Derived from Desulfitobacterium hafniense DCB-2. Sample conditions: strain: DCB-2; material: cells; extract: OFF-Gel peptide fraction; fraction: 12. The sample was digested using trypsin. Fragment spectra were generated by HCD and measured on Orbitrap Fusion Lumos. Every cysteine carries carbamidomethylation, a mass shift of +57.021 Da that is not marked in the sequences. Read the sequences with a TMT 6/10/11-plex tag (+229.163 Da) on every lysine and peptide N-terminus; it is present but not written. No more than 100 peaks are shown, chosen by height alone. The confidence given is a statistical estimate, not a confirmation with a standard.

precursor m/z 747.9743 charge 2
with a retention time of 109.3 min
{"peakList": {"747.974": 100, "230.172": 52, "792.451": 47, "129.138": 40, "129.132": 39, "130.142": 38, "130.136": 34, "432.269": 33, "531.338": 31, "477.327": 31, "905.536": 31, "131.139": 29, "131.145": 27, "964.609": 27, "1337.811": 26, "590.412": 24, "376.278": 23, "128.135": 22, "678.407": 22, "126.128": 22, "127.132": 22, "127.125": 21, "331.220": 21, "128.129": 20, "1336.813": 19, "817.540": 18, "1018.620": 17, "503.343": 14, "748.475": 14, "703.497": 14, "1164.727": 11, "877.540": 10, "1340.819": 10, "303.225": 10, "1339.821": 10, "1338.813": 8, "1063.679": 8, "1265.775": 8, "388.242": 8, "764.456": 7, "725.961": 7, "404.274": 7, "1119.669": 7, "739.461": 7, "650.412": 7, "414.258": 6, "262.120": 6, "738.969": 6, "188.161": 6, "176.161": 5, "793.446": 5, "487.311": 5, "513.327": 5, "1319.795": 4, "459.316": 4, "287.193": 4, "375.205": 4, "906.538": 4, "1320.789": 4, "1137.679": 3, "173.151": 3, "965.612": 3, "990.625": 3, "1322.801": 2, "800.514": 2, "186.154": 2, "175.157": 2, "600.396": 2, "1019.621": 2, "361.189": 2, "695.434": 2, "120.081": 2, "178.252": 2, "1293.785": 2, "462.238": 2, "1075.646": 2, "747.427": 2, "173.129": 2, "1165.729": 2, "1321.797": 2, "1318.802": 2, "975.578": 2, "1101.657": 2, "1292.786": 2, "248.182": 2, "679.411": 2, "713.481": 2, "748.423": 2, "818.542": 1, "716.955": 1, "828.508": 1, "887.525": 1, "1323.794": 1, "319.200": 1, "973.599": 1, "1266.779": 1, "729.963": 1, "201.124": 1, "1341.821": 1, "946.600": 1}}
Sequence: TTVFNLLTK
Estimated confidence: confident
PTMs: only the fixed ones; Calculated mass: 1493.9223 Da; Precursor error: +7.8 ppm; Matched intensity: 84%; Cleavages seen: 8 of 8; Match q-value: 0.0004; From protein: ABC transporter related (Dhaf_4923, B8G0I1); Residues: 51-59; Stretches of unproven order: none
Explained peaks: 120.08 -> immonium F, 126.13 -> reporter ion, 127.13 -> reporter ion, 127.13 -> reporter ion, 128.13 -> reporter ion, 128.14 -> reporter ion, 129.13 -> reporter ion, 129.14 -> reporter ion, 130.14 -> reporter ion, 130.14 -> reporter ion, 131.14 -> reporter ion, 131.15 -> reporter ion, 173.13 -> TV-28 internal, 201.12 -> TV internal, 230.17 -> intact tag, 262.12 -> FN internal, 303.23 -> a1, 331.22 -> b1, 361.19 -> VFN internal, 375.21 -> FNL internal, 376.28 -> y1, 404.27 -> a2, 414.26 -> b2-18, 432.27 -> b2, 459.32 -> y2-18, 462.24 -> TVFN internal, 477.33 -> y2, 503.34 -> a3, 513.33 -> b3-18, 531.34 -> b3, 590.41 -> y3, 650.41 -> a4, 678.41 -> b4, 679.41 -> b4+i, 703.50 -> y4, 738.97 -> precursor-18^2, 739.46 -> precursor-17^2, 747.97 -> precursor^2, 748.48 -> precursor^2+i, 764.46 -> a5, 792.45 -> b5, 800.51 -> y5-17, 817.54 -> y5, 818.54 -> y5+i, 877.54 -> a6, 887.53 -> b6-18, 905.54 -> b6, 906.54 -> b6+i, 946.60 -> y6-18, 964.61 -> y6, 965.61 -> y6+i, 990.63 -> a7, 1018.62 -> b7, 1019.62 -> b7+i, 1063.68 -> y7, 1101.66 -> b8-18, 1119.67 -> b8, 1164.73 -> y8, 1165.73 -> y8+i